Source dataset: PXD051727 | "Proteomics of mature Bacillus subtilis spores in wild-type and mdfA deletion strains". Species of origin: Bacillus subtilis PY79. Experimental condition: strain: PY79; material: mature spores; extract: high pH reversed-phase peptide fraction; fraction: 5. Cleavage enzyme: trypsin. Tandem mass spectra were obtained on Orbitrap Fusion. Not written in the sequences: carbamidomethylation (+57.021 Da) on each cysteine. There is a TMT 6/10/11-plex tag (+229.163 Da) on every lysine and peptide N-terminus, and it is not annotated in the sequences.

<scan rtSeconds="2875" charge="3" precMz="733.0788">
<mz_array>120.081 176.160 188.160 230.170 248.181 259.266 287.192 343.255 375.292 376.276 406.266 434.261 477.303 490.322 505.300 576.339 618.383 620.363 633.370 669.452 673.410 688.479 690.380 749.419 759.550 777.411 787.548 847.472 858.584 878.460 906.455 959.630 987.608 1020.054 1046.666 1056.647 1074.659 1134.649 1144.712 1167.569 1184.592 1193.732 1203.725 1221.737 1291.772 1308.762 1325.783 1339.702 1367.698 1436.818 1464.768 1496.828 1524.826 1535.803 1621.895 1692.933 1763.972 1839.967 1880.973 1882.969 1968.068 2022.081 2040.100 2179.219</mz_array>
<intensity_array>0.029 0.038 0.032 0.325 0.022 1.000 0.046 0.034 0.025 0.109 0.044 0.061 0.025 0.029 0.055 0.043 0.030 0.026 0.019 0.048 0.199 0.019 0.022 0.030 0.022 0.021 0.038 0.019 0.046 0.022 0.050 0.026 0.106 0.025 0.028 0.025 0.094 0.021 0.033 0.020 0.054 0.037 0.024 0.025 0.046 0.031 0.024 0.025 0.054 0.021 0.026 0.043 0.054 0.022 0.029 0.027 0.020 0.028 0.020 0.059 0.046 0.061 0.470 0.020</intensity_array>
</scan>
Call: GFAAGGSEFGGKPAEK, near certain, 99%
Elemental formula: C91[13C]12H160N21[15N]3O28
Precursor mass error: -0.1 ppm
Share of listed intensity explained: 31%
Bond coverage: 11 of 15
From protein: Uncharacterized spore protein YtfJ (ytfJ, O34806)
Residues: 48-63
Organism: Bacillus subtilis
Cleavage: one end was not made by the enzyme
Residues the ladder does not order: P13-E15
Peak annotations:
* 120.081 = imm(F)
* 230.170 = tag ion
* 287.192 = b(1)
* 376.276 = y(1)
* 406.266 = a(2)
* 434.261 = b(2)
* 477.303 = a(3)
* 505.300 = b(3)
* 576.339 = b(4)
* 673.410 = y(4)
* 690.380 = b(6)
* 749.419 = a(7)
* 777.411 = b(7)
* 878.460 = a(8)
* 906.455 = b(8)
* 1144.712 = y(7)
* 1167.569 = b(11)
* 1291.772 = y(8)
* 1496.828 = a(12)
* 1524.826 = b(12)
* 1763.972 = y(14)